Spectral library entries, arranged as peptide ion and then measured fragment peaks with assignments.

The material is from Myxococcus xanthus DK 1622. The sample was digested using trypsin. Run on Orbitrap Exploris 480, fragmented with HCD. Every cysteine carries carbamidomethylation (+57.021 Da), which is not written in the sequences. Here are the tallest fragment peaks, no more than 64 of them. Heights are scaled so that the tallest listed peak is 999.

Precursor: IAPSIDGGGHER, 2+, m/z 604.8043
BEGIN PEAKS
mz = 267.660 int = 18
mz = 272.172 int = 32
mz = 280.166 int = 35 ann = PSI-18 internal
mz = 281.659 int = 23
mz = 298.178 int = 22 ann = PSI internal
mz = 330.186 int = 19
mz = 365.705 int = 42
mz = 367.169 int = 20
mz = 368.205 int = 35
mz = 377.696 int = 98
mz = 400.230 int = 19
mz = 401.221 int = 82
mz = 413.203 int = 66 ann = PSID internal
mz = 420.705 int = 16 ann = y8^2
mz = 428.221 int = 16
mz = 436.739 int = 16
mz = 455.217 int = 19 ann = y9-18^2
mz = 464.218 int = 37 ann = y9^2
mz = 469.218 int = 20
mz = 471.252 int = 32
mz = 503.741 int = 47 ann = y10-18^2
mz = 512.744 int = 999 ann = y10^2
mz = 513.340 int = 20
mz = 541.271 int = 16
mz = 544.321 int = 23
mz = 548.263 int = 121 ann = y11^2
mz = 555.265 int = 32 ann = y5
mz = 583.287 int = 19
mz = 593.311 int = 16
mz = 595.801 int = 16 ann = precursor-18^2
mz = 596.292 int = 25 ann = precursor-17^2
mz = 612.285 int = 122 ann = y6
mz = 657.335 int = 35
mz = 716.363 int = 18
mz = 720.410 int = 18
mz = 727.310 int = 236 ann = y7
mz = 730.399 int = 74
mz = 733.328 int = 100
mz = 754.385 int = 276
mz = 801.436 int = 70
mz = 834.441 int = 16
mz = 835.437 int = 28
mz = 836.441 int = 35
mz = 840.401 int = 118 ann = y8
mz = 844.466 int = 17
mz = 847.376 int = 21
mz = 850.380 int = 22
mz = 855.437 int = 36
mz = 872.476 int = 48
mz = 904.402 int = 53
mz = 906.458 int = 35
mz = 907.469 int = 40
mz = 909.429 int = 17 ann = y9-18
mz = 916.450 int = 46
mz = 927.428 int = 160 ann = y9
mz = 937.410 int = 16
mz = 941.498 int = 29
mz = 942.476 int = 42
mz = 975.427 int = 66
mz = 978.509 int = 16
mz = 1024.478 int = 174 ann = y10
mz = 1046.477 int = 20
mz = 1060.559 int = 18
mz = 1095.504 int = 16 ann = y11
END PEAKS
Assignment confidence: firm, 99%